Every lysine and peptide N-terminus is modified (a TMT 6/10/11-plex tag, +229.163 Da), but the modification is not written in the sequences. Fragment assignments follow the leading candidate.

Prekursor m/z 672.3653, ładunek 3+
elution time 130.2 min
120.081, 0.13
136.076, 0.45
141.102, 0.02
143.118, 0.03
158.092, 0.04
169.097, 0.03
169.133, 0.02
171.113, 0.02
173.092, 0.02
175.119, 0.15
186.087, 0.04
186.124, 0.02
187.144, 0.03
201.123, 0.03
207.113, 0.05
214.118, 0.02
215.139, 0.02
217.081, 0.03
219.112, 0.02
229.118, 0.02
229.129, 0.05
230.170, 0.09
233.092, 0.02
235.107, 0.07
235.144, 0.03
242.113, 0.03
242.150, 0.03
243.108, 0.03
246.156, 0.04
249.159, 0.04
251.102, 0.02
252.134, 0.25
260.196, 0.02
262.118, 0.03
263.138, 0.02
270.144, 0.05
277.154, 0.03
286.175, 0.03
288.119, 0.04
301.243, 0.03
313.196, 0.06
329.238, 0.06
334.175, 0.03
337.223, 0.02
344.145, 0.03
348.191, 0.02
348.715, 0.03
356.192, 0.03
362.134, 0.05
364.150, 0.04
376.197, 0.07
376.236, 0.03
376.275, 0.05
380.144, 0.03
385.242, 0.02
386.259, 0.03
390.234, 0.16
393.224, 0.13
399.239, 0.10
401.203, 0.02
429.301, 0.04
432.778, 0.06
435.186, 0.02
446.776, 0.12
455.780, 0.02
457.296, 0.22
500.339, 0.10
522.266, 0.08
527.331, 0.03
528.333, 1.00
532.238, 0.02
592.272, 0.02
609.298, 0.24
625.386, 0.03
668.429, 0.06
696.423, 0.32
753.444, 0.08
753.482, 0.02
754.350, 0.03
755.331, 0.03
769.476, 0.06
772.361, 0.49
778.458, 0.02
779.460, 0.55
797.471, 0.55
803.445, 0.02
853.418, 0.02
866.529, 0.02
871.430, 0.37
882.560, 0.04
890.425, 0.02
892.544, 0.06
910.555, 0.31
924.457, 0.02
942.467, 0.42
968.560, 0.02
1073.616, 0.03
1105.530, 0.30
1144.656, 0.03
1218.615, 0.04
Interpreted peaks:
ion	m/z
y1	175.119
y2	246.156
y3	393.224
y4	522.266
y5	609.298
y6	772.361
y7	871.430
y8	942.467
y9	1105.530
y10	1218.615
b1	329.238
b2	386.259
b3	457.296
b4	528.333
b5	625.386
b6	696.423
b7	797.471
b8	910.555
b9	1073.616
b10	1144.656
y1-17	158.092
y2-17	229.129
y3-17	376.197
y5-17	592.272
y6-18	754.350
y6-17	755.331
y7-18	853.418
y8-18	924.457
b7-18	779.460
b8-18	892.544
a1	301.243
a3	429.301
a4	500.339
a6	668.429
a7	769.476
a8	882.560
int. AP-28	141.102
int. AV-28	143.118
int. AP	169.097
int. AV	171.113
int. AT	173.092
int. TL-28	187.144
int. YA-28	207.113
int. TL	215.139
int. SE	217.081
int. FA	219.112
int. YS-18	233.092
int. YA	235.107
int. VY-28	235.144
int. LY-28	249.159
int. YS	251.102
int. PAT-18	252.134
int. VY	263.138
int. PAT	270.144
int. LY	277.154
int. ATL	286.175
int. YAV	334.175
int. LYA	348.191
int. YSE-18	362.134
int. SEF	364.150
int. YSE	380.144
int. SEFA	435.186
immonium F	120.081
immonium Y	136.076
tag ion	230.170
Putative peptide: VGAAPATLYAVYSEFAR
Estimated probability: 99%
Molecular formula: C91[13C]4H144N21[15N]O26; Theoretical neutral mass: 2014.0727 Da; Error: +0.7 ppm; Explained intensity: 85%; Bonds covered: 16 of 16; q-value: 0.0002; Species: Drosophila melanogaster; Precursor neutral mass: 2014.074 Da

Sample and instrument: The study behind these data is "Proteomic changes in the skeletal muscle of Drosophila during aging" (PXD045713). The material is from Drosophila melanogaster. Recorded for this sample: run type: fraction series; strain: w1118; material: thorax (skeletal muscle), male; mixed conditions: age 1 week and 8 weeks; fraction: 8. The protease used was trypsin. Acquisition: HCD on Orbitrap Fusion.